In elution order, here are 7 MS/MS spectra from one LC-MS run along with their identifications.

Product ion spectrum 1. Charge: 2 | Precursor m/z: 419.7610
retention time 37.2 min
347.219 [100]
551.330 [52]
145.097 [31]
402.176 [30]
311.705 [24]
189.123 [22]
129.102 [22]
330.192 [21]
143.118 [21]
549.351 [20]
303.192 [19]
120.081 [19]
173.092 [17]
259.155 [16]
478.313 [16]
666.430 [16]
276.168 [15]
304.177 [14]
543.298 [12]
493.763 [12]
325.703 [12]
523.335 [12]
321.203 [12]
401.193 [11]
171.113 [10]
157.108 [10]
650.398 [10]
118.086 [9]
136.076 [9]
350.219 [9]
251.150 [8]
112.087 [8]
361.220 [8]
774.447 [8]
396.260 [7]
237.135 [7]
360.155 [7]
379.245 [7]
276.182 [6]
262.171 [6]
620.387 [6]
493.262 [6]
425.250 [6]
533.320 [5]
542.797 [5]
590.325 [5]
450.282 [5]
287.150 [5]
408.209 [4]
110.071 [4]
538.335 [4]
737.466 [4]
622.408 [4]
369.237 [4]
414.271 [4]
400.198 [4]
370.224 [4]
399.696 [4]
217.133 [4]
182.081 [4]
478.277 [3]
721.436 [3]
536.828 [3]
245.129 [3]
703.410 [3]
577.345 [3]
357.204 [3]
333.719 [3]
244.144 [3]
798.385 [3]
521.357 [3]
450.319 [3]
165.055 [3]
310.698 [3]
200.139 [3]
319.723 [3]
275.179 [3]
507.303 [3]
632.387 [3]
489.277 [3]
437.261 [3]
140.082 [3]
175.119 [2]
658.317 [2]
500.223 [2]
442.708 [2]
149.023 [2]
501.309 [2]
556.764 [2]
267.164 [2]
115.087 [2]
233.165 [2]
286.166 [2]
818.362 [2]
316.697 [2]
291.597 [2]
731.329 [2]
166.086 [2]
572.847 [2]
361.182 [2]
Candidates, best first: {"TAKLHVAV": "99%"}
Bond coverage: 7 of 7
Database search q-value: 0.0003
Assignments: 110.071 -> immonium H | 118.086 -> y1 | 145.097 -> a2 | 171.113 -> y2-H2O | 173.092 -> b2 | 189.123 -> y2 | 267.164 -> b5-H2O++ | 276.168 -> b5++ | 316.697 -> b6-H2O++ | 325.703 -> b6++ | 333.719 -> y6++ | 350.219 -> LHV internal | 361.220 -> b7++ | 369.237 -> y7++ | 379.245 -> KLH internal | 396.260 -> b4-H2O | 414.271 -> b4 | 425.250 -> y4 | 450.282 -> AKLH internal | 478.313 -> KLHV internal | 523.335 -> a5 | 533.320 -> b5-H2O | 538.335 -> y5 | 551.330 -> b5 | 632.387 -> b6-H2O | 650.398 -> b6 | 666.430 -> y6 | 721.436 -> b7 | 737.466 -> y7

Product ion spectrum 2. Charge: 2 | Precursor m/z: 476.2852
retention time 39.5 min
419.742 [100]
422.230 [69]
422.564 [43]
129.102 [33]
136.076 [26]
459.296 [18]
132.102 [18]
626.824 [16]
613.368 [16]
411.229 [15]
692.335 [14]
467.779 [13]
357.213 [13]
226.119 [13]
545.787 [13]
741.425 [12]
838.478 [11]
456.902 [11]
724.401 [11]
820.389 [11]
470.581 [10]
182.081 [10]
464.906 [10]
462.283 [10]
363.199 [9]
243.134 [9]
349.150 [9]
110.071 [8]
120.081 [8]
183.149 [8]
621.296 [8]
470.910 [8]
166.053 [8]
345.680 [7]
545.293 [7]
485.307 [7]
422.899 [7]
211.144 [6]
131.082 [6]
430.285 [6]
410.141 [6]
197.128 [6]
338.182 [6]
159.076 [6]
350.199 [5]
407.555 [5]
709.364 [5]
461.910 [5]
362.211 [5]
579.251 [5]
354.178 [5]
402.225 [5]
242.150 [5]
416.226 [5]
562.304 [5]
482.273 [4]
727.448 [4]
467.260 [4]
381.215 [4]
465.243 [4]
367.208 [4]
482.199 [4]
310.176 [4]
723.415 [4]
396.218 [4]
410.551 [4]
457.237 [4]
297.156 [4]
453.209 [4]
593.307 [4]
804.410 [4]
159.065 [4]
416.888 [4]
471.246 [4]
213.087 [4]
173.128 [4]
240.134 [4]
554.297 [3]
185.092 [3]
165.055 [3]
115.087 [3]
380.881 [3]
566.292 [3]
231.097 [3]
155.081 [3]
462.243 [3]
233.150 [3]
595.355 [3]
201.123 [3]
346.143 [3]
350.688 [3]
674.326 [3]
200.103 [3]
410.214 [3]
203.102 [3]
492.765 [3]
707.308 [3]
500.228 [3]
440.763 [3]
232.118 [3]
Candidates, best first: {"LPQQKPQL": "99%"}
Bond coverage: 6 of 7
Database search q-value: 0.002
Protein match: Neuron navigator 2 (NAV2, Q8IVL1)
Assignments: 132.102 -> y1 | 183.149 -> a2 | 211.144 -> b2 | 242.150 -> y2-H2O | 243.134 -> y2-NH3 | 354.178 -> PQQ internal | 357.213 -> y3 | 402.225 -> b7-NH3++ | 411.229 -> y7-NH3++ | 419.742 -> y7++ | 467.260 -> b4 | 482.273 -> PQQK internal | 485.307 -> y4 | 595.355 -> b5 | 613.368 -> y5 | 724.401 -> y6-NH3 | 741.425 -> y6 | 838.478 -> y7

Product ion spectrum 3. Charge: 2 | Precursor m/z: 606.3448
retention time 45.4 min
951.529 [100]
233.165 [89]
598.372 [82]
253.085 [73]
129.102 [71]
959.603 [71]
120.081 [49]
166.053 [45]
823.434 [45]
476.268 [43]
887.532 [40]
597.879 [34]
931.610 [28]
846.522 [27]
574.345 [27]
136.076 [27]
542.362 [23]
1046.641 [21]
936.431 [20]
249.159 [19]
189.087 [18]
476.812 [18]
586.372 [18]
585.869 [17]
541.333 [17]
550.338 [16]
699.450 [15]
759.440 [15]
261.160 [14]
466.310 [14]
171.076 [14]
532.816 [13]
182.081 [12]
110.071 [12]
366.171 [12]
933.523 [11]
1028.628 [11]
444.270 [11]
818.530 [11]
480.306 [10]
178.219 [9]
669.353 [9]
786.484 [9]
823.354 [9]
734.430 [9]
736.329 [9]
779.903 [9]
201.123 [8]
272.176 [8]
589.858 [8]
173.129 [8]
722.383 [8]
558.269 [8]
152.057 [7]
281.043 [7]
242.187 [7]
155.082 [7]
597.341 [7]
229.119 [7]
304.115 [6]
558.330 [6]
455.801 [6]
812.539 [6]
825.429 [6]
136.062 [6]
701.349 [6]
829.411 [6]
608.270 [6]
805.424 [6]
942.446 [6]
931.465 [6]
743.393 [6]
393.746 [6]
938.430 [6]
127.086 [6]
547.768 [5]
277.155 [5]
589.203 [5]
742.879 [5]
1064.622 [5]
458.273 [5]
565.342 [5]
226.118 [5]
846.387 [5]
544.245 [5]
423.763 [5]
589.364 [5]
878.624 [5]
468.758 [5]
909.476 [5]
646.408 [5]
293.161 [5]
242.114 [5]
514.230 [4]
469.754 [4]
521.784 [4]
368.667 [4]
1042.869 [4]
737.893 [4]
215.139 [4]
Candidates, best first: {"FIKTRSLISM[+15.9949]": "99%"}
Bond coverage: 8 of 9
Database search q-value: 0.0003
Protein match: Translin-associated protein X (TSNAX, Q99598)
Assignments: 120.081 -> immonium F | 166.053 -> y1 | 173.129 -> SL-CO internal | 189.087 -> y2-CH4SO | 201.123 -> SL internal | 233.165 -> a2 | 242.187 -> IK internal | 253.085 -> y2 | 261.160 -> b2 | 366.171 -> y3 | 423.763 -> b7++ | 444.270 -> y8-CH4SO++ | 458.273 -> TRSL internal | 476.268 -> y8++ | 480.306 -> b8++ | 532.816 -> y9++ | 574.345 -> prec-CH4SO++ | 597.341 -> prec-H2O++ | 646.408 -> b5 | 722.383 -> y6 | 759.440 -> y7-CH4SO | 805.424 -> y7-H2O | 818.530 -> a7 | 823.434 -> y7 | 846.522 -> b7 | 887.532 -> y8-CH4SO | 931.610 -> a8 | 933.523 -> y8-H2O | 951.529 -> y8 | 959.603 -> b8 | 1028.628 -> b9-H2O | 1046.641 -> b9 | 1064.622 -> y9

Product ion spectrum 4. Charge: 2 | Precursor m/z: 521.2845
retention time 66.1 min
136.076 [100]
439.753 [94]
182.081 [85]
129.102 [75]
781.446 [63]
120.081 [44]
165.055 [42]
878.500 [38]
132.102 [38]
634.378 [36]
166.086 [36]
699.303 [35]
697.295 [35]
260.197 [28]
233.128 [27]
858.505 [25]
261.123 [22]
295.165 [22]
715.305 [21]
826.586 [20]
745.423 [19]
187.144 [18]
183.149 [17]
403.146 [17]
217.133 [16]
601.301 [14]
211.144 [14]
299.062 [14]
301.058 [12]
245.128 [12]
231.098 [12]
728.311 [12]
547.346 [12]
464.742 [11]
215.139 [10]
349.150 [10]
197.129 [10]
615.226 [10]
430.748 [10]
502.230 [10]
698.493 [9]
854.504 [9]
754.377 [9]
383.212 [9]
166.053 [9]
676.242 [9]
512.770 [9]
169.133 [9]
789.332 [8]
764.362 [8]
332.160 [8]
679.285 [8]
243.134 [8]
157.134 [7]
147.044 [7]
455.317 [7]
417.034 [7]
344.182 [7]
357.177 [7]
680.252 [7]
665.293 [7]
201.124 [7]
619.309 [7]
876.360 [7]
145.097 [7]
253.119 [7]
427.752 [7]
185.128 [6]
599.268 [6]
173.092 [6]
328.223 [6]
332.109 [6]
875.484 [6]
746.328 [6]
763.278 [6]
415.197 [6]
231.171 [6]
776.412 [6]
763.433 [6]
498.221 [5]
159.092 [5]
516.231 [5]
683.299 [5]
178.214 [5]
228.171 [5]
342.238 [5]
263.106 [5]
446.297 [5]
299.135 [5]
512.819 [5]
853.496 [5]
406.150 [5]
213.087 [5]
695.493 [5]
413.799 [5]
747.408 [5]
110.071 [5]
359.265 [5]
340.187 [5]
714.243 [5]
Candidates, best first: {"YPFSTSVKL": "99%"}
Bond coverage: 8 of 8
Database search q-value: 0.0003
Protein match: Serine protease 23 (PRSS23, O95084)
Assignments: 120.081 -> immonium F | 132.102 -> y1 | 136.076 -> immonium Y | 215.139 -> y4-NH3++ | 233.128 -> a2 | 260.197 -> y2 | 261.123 -> b2 | 332.160 -> PFS internal | 342.238 -> y3-NH3 | 359.265 -> y3 | 430.748 -> y8-H2O++ | 439.753 -> y8++ | 446.297 -> y4 | 512.770 -> prec-NH3++ | 547.346 -> y5 | 619.309 -> PFSTSV internal | 634.378 -> y6 | 665.293 -> b6-H2O | 683.299 -> b6 | 763.433 -> y7-H2O | 764.362 -> b7-H2O | 781.446 -> y7 | 878.500 -> y8

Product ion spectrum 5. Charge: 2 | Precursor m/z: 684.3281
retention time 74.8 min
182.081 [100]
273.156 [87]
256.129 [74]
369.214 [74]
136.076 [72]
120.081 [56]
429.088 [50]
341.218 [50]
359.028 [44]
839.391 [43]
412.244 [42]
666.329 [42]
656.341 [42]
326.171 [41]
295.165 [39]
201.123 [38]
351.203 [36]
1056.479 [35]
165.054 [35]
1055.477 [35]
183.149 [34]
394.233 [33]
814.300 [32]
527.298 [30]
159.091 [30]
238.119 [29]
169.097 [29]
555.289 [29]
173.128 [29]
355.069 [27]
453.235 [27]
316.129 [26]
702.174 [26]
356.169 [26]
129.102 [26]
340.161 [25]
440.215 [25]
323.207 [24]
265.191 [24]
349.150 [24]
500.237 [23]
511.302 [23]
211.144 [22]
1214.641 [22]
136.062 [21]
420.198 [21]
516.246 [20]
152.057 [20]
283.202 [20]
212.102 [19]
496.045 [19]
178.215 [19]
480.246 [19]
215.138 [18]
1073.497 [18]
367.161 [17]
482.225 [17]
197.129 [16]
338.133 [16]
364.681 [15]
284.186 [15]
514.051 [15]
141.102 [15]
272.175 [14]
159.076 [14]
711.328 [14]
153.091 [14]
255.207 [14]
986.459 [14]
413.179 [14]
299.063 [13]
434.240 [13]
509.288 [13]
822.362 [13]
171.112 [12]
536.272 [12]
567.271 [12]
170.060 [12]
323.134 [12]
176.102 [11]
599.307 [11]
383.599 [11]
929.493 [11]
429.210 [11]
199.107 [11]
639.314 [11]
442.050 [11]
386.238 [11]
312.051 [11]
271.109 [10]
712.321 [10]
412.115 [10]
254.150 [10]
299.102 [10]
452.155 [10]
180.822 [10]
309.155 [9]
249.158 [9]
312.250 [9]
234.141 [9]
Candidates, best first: {"PLDSSPNQFSLY": "99%"}
Bond coverage: 8 of 11
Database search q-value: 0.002
Protein match: Histone deacetylase 5 (HDAC5, Q9UQL6)
Assignments: 120.081 -> immonium F | 136.076 -> immonium Y | 182.081 -> y1 | 183.149 -> a2 | 211.144 -> b2 | 295.165 -> y2 | 326.171 -> b3 | 340.161 -> PNQ internal | 482.225 -> b5-H2O | 500.237 -> b5 | 639.314 -> y5-H2O | 711.328 -> b7 | 822.362 -> b8-NH3 | 839.391 -> b8 | 986.459 -> b9 | 1055.477 -> b10-H2O | 1056.479 -> b10-H2O isotope | 1073.497 -> b10

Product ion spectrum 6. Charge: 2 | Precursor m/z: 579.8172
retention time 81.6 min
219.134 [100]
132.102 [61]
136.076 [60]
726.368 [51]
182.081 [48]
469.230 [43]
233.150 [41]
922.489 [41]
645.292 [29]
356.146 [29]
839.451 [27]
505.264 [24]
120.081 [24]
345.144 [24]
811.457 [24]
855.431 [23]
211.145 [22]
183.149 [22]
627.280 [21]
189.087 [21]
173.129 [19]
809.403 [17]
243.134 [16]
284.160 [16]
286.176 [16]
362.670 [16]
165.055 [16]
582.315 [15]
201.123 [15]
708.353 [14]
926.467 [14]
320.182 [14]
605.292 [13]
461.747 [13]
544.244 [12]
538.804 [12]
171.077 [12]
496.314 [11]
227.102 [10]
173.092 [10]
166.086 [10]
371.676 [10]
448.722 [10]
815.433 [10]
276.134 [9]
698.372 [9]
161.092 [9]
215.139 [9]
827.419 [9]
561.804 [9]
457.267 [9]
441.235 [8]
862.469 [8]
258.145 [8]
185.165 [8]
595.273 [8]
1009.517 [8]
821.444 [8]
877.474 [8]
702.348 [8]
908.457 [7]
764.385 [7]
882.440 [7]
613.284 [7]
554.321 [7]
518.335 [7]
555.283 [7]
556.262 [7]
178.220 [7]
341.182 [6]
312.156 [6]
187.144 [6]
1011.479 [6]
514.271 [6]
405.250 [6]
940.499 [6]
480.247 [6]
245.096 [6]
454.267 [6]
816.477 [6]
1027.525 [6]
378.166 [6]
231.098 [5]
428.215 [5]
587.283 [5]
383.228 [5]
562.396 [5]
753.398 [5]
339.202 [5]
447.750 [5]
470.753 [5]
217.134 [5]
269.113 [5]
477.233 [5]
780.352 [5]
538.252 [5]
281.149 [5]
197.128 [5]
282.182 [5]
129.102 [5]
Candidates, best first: {"LPEEISGLTSL": "98%"}
Bond coverage: 7 of 10
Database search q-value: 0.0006
Protein match: Leucine-rich repeat-containing protein 1 (LRRC1, Q9BTT6)
Assignments: 132.102 -> y1 | 183.149 -> a2 | 201.123 -> y2-H2O | 211.145 -> b2 | 219.134 -> y2 | 258.145 -> ISG internal | 320.182 -> y3 | 356.146 -> PEE internal | 441.235 -> a4 | 469.230 -> b4 | 554.321 -> a5 | 556.262 -> PEEIS internal | 582.315 -> b5 | 613.284 -> PEEISG internal | 698.372 -> a7 | 708.353 -> b7-H2O | 726.368 -> b7 | 811.457 -> a8 | 821.444 -> b8-H2O | 839.451 -> b8 | 922.489 -> b9-H2O | 940.499 -> b9 | 1009.517 -> b10-H2O | 1027.525 -> b10

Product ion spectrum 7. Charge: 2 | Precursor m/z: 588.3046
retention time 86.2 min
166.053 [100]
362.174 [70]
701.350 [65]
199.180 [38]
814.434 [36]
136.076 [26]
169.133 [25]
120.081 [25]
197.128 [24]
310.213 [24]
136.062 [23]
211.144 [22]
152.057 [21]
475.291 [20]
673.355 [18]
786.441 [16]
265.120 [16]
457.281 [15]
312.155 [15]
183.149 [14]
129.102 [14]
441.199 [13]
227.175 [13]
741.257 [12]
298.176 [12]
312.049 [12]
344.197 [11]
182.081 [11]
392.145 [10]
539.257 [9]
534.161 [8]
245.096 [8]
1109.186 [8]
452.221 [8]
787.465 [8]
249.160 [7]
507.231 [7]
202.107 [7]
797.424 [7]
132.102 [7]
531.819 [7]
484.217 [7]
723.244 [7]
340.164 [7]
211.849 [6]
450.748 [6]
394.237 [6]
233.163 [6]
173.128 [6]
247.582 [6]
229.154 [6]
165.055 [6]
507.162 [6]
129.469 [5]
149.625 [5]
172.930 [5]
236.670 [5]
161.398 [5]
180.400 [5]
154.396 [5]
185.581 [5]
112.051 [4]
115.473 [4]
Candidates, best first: {"LPVDEFLPVM[+15.9949]": "99%"}
Bond coverage: 6 of 9
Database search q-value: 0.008
Assignments: 120.081 -> immonium F | 166.053 -> y1 | 183.149 -> a2 | 211.144 -> b2 | 265.120 -> y2 | 298.176 -> y3-CH4SO | 310.213 -> b3 | 312.155 -> PVD internal | 362.174 -> y3 | 392.145 -> DEF internal | 441.199 -> PVDE internal | 457.281 -> FLPV internal | 673.355 -> a6 | 701.350 -> b6 | 786.441 -> a7 | 814.434 -> b7

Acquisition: The sample was sourced from Homo sapiens. Recorded for this sample: extract: HLA-I bound peptides (immunoprecipitation). Data were acquired on peptides that had not been treated with a protease. Mass spectrometer: Orbitrap Fusion Lumos. Fragmentation method: HCD.